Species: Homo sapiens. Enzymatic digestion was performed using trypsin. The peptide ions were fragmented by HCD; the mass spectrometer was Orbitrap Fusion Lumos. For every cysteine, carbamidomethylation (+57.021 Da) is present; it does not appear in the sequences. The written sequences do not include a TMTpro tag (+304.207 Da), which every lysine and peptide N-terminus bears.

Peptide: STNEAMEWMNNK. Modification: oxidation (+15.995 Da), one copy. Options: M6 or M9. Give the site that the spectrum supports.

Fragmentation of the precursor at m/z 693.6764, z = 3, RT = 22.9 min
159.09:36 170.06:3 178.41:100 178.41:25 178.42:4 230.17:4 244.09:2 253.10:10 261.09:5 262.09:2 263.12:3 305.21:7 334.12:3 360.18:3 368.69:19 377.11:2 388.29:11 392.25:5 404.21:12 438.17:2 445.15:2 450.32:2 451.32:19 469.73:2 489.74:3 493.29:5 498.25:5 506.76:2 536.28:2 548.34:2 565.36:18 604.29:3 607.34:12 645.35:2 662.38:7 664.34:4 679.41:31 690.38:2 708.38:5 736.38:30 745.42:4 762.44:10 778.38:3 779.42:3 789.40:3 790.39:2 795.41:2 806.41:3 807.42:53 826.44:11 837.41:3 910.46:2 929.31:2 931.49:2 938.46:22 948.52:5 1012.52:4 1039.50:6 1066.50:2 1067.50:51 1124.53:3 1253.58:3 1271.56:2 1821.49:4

Looking at y4 at 826.44, b6 at 938.46 and b7 at 1067.50, the match is with M9, not with M6. Result: site M9, STNEAMEWM(+15.99)NNK.

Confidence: near certain, 99%
Labelled peaks: y1 (451.32), y2 (565.36), y3 (679.41), y4 (826.44), y5 (1012.52), y5^2 (506.76), b1 (392.25), b2 (493.29), b3 (607.34), b4 (736.38), b5 (807.42), b6 (938.46), b7 (1067.50), b8 (1253.58), y2-17 (548.34), y3-17 (662.38), y4-64 (762.44), y5-64 (948.52), y5-17^2 (498.25), y6-17 (1124.53), b5-18 (789.40), b5-17 (790.39), a4 (708.38), a5 (779.42), a6 (910.46), a7 (1039.50), int NE (244.09), int ME (261.09), int M(+15.99)N (262.09), int WM(+15.99) (334.12), Imm-W (159.09), tag ion (305.21)